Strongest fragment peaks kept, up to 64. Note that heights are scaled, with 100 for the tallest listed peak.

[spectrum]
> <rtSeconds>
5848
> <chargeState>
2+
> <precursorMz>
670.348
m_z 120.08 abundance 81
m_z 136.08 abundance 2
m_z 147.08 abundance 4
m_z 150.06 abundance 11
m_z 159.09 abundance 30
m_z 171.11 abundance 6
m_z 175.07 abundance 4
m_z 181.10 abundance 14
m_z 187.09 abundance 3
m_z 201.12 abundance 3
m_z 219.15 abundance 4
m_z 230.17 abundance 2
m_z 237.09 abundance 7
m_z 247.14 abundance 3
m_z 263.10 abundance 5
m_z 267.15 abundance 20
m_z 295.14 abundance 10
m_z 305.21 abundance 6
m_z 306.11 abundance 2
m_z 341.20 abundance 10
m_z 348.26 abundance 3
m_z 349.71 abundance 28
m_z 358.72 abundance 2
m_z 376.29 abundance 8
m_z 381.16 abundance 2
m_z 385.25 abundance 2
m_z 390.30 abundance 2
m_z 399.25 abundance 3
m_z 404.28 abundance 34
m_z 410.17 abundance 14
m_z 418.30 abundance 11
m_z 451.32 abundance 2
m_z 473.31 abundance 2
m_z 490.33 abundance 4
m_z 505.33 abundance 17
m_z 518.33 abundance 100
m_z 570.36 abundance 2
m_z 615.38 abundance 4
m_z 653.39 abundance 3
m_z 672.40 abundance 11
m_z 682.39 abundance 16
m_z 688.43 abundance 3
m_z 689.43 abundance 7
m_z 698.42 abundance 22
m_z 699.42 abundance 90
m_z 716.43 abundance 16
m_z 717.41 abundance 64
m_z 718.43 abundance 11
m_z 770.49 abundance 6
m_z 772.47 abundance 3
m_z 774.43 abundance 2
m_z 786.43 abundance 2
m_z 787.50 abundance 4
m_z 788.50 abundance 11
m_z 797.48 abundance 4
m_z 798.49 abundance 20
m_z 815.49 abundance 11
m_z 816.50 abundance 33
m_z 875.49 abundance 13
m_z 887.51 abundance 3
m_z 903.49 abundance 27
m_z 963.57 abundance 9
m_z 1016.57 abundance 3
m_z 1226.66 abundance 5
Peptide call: (tmtpro)-ISPDWISSM
Confidence: high
Modifications: a TMTpro tag on the N-terminus
Theoretical neutral mass: 1338.6814 Da
Share of listed intensity explained: 23%
Source protein: WD repeat-containing protein 7 (Wdr7, Q9ERH3)
Cleavage: one end was not made by the enzyme
Marked peaks: 150.06 [y1]; 159.09 [W immonium]; 237.09 [y2]; 305.21 [cleaved tag]; 306.11 [y3-18]; 390.30 [a1]; 418.30 [b1]; 505.33 [b2]; 717.41 [b4]; 875.49 [a5]; 903.49 [b5]; 1016.57 [b6]

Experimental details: The sample material stems from Rattus norvegicus. Experimental condition: material: hippocampus; time: aged (70 weeks old at start); tmt mix: ethanol gavage and water gavage rats; fraction: 6. Protease used: trypsin. Instrument used: Q Exactive HF.